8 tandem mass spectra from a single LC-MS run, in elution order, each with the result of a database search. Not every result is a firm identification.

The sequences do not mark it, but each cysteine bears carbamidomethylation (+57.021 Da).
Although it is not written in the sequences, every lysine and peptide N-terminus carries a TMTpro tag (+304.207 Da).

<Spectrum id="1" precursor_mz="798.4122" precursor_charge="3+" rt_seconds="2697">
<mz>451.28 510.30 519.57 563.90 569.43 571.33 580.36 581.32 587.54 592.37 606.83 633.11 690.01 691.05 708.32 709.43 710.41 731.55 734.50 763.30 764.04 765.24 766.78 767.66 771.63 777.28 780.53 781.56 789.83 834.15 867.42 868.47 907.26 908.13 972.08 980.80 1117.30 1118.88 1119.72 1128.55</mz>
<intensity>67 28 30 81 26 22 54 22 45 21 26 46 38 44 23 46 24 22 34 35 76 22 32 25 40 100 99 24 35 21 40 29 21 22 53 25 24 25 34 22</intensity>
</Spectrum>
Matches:
#1 EHHLSEVQNM[Oxidation]ASEEK as its M+1 isotope (0.95)
Calculated monoisotopic mass: 2391.1986 Da
Explained intensity: 33%
Protein: Isocitrate dehydrogenase [NAD] subunit beta, mitochondrial (Idh3B, Q68FX0)
Location: 82-96
Taxon: Rattus norvegicus
Precursor neutral mass: 2392.215 Da (M+1 peak)
Order not shown by the fragments: E1-H2, L4-E6, V7-Q8, A11-S12
Identified fragments:
y1	451.28
y2	580.36
y3	709.43
b8²⁺	633.11
y5	867.42
b9²⁺	690.01
b10²⁺	763.30
b6²⁺	519.57
y3 iso1	710.41
b3	708.32
y7	1128.55
b2	571.33
y2 iso1	581.32
b13²⁺	907.26

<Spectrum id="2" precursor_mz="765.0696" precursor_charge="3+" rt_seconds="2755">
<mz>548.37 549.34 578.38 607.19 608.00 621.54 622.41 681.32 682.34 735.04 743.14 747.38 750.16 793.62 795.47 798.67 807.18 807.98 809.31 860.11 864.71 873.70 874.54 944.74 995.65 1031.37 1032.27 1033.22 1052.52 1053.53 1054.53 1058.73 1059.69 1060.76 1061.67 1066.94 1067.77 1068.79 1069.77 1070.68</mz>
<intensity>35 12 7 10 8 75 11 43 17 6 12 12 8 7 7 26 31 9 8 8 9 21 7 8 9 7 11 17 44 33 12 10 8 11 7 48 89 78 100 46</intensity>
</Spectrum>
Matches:
#1 TCDQKPCSCPK (0.99)
Calculated monoisotopic mass: 2292.1846 Da
Explained intensity: 40%
Protein: Glutamate decarboxylase 2 (Gad2, Q05683)
Location: 74-84
Taxon: Rattus norvegicus
Precursor neutral mass: 2292.187 Da
Peptide ends: one end was not made by the enzyme
Order not shown by the fragments: C2-D3, P6-C7, P10-K11
Identified fragments:
b5²⁺	621.54
y6	1052.52
b3	681.32
y2	548.37
y6 iso1	1053.53
y8²⁺	807.18
b9²⁺	873.70
b3 iso1	682.34
y2 iso1	549.34
y7²⁺	743.14
y9²⁺ or b9-H2O²⁺	864.71
b4	809.31
y10²⁺	944.74
b7²⁺	750.16
b8²⁺	793.62
y4	795.47

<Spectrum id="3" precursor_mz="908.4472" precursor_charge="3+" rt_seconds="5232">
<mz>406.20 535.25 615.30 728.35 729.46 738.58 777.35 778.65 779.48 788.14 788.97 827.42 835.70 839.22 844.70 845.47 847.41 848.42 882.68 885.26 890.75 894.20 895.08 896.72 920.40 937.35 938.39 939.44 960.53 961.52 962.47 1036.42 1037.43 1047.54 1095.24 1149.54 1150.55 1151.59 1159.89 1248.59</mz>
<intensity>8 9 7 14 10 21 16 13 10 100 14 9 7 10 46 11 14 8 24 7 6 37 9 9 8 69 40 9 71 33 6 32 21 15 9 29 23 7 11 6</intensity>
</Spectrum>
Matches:
#1 GEQDLISN[Deamidated]GQQVLVCNQEGSSR (0.80)
#2 none of these (0.20)
Precursor neutral mass: 2722.320 Da
Identified fragments:
b12²⁺	788.14
b6	960.53
y8	937.35
b13²⁺	844.70
y8 iso1	938.39
b14²⁺	894.20
b6 iso1	961.52
y9	1036.42
y10	1149.54
y16²⁺	882.68
y10 iso1	1150.55
y9 iso1	1037.43
b11²⁺	738.58
y7	777.35
b7	1047.54
b5	847.41
b18²⁺	1159.89
y15²⁺	839.22
b17²⁺	1095.24
y5	535.25
y8-NH3	920.40
y4	406.20
b5 iso1	848.42
b13-H2O²⁺	835.70
y11	1248.59

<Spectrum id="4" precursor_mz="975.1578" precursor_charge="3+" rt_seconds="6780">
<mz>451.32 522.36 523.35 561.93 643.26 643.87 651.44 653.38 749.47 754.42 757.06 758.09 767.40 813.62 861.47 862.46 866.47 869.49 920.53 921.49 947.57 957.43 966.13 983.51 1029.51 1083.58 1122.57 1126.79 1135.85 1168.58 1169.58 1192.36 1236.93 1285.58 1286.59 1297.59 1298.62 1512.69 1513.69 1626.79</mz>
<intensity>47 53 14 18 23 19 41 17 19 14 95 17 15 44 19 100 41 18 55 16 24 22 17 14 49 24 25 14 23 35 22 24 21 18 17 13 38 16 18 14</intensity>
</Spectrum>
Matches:
#1 ESETEELYQVIEGQNDTMAK as its M+1 isotope (0.98)
Calculated monoisotopic mass: 2921.4461 Da
Explained intensity: 62%
Precursor neutral mass: 2922.452 Da (M+1 peak)
Order not shown by the fragments: E1-E6, Q9-V10, G13-Q14
Identified fragments:
b5-H2O	862.46
b10²⁺	757.06
y2	522.36
y1	451.32
b11²⁺	813.62
y8	1168.58
b7	1122.57
b8²⁺	643.26
b17²⁺	1135.85
y8 iso1	1169.58
y14²⁺	957.43
b19²⁺ or y19-NH3²⁺	1236.93
b7²⁺	561.93
b10 iso1	1513.69
b8	1285.58
y5	869.49
y3	653.38
b8 iso1	1286.59
b10	1512.69
y2 iso1	523.35
b17-H2O²⁺	1126.79
y4	754.42
y6	983.51
y9	1297.59

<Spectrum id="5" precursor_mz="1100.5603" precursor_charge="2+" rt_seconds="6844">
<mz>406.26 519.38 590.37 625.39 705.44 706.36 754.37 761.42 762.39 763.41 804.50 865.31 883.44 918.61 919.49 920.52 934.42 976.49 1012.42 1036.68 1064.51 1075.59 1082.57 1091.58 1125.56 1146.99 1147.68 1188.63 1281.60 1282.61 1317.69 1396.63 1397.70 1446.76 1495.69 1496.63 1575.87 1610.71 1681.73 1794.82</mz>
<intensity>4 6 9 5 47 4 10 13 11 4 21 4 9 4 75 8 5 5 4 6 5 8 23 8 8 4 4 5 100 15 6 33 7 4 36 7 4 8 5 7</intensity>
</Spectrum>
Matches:
#1 TLADVN[Deamidated]GVIEEEFTMAR (0.99)
Calculated monoisotopic mass: 2199.1054 Da
Explained intensity: 86%
Protein: Kinesin heavy chain isoform 5C (Kif5c, P56536)
Location: 571-587
Taxon: Rattus norvegicus
Precursor neutral mass: 2199.106 Da
Order not shown by the fragments: F13-R17
Identified fragments:
y11	1281.60
b6	919.49
b4	705.44
y13	1495.69
y12	1396.63
b5	804.50
y11 iso1	1282.61
y6	754.37
y7	883.44
b3	590.37
prec-H2O²⁺	1091.58
y9	1125.56
b6 iso1	920.52
b8	1075.59
y14	1610.71
y13 iso1	1496.63
y12 iso1	1397.70
y16	1794.82
b10	1317.69
b2	519.38
y15	1681.73
y5	625.39
b9	1188.63
b7	976.49
b1	406.26
y8	1012.42
b12	1575.87
b4 iso1	706.36
y7-H2O	865.31
b11	1446.76

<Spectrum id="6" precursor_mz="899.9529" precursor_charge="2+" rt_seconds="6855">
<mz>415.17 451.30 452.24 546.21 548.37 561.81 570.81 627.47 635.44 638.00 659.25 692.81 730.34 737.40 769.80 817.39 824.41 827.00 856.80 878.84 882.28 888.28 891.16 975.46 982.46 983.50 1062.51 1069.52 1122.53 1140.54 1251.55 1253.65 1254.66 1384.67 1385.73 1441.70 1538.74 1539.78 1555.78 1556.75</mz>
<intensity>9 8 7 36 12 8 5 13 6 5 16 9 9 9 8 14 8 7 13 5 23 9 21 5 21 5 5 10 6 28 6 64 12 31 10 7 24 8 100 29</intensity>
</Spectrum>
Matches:
#1 FGDLSSASAIMGNPQ (0.99)
Calculated monoisotopic mass: 1797.8892 Da
Explained intensity: 80%
Protein: Hemoglobin subunit beta-2 (P11517)
Location: 46-60
Taxon: Rattus norvegicus
Precursor neutral mass: 1797.891 Da
Peptide ends: one end was not made by the enzyme
Order not shown by the fragments: G2-L4, P14-Q15
Identified fragments:
b13	1555.78
b10	1253.65
y5	546.21
b11	1384.67
b13 iso1	1556.75
b9	1140.54
b13-NH3	1538.74
b7	982.46
prec-H2O²⁺	891.16
y6	659.25
y8	817.39
b10 iso1	1254.66
b11 iso1	1385.73
b8	1069.52
y9	888.28
b4	737.40
y4	415.17
y7	730.34
b13-NH3 iso1	1539.78
b5	824.41
b1	452.24
b12	1441.70
b9-H2O	1122.53
b7 iso1	983.50
y11	1062.51
y10	975.46

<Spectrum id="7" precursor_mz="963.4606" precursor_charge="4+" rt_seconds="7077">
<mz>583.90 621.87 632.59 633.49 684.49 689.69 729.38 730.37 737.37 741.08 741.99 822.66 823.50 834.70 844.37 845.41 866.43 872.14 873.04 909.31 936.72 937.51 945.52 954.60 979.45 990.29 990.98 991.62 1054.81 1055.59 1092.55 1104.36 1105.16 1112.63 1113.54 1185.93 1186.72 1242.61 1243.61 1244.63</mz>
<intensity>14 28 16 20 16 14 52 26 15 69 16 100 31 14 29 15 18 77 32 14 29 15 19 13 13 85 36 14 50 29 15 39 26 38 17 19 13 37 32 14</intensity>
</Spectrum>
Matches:
#1 DSNSGDVLCDLYVEPEASPAALPATEDPPCLSR as its M+1 isotope (0.90)
Calculated monoisotopic mass: 3848.8045 Da
Explained intensity: 39%
Precursor neutral mass: 3849.813 Da (M+1 peak)
Order not shown by the fragments: D1-V7, C9-L11, P15-L22, P23-E26, P28-R33
Identified fragments:
y19²⁺	990.29
y6	729.38
y20²⁺	1054.81
y21²⁺	1104.36
y11	1242.61
y11 iso1	1243.61
y7	844.37
y11²⁺	621.87
y6 iso1	730.37
y22²⁺	1185.93
b8	1092.55
y7 iso1	845.41
a5	737.37
b7	979.45

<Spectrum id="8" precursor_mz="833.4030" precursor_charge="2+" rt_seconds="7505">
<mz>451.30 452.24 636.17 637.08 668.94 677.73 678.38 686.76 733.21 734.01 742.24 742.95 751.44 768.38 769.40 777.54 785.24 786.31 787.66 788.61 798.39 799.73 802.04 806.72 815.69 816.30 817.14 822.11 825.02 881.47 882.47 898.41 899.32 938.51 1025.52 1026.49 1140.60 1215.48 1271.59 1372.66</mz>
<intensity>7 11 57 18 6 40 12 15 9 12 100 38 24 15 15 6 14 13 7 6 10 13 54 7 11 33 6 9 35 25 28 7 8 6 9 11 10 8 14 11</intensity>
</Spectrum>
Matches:
#1 FGQMLGSNMTEF (0.99)
Calculated monoisotopic mass: 1664.7863 Da
Explained intensity: 15%
Precursor neutral mass: 1664.791 Da
Peptide ends: one end was not made by the enzyme
Order not shown by the fragments: G2-M4, N8-F12
Identified fragments:
b5	881.47
b4-NH3	751.44
b4	768.38
y7	785.24
b1	452.24
b7	1025.52
y8	898.41
b6	938.51

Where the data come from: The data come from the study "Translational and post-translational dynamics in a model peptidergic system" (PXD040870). Sample: Rattus norvegicus. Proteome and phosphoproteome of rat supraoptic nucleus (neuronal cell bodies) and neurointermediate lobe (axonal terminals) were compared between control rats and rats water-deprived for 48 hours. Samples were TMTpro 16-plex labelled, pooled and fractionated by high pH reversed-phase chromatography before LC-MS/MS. The sample: strain: Sprague Dawley; material: supraoptic nucleus (neuronal cell bodies); group: treatments mixed within TMT plex: control and 48 h water deprivation; fraction: 13. The protease here was trypsin. Acquisition: CID on Orbitrap Fusion Lumos. Fragment m/z values are accurate only to about 0.5.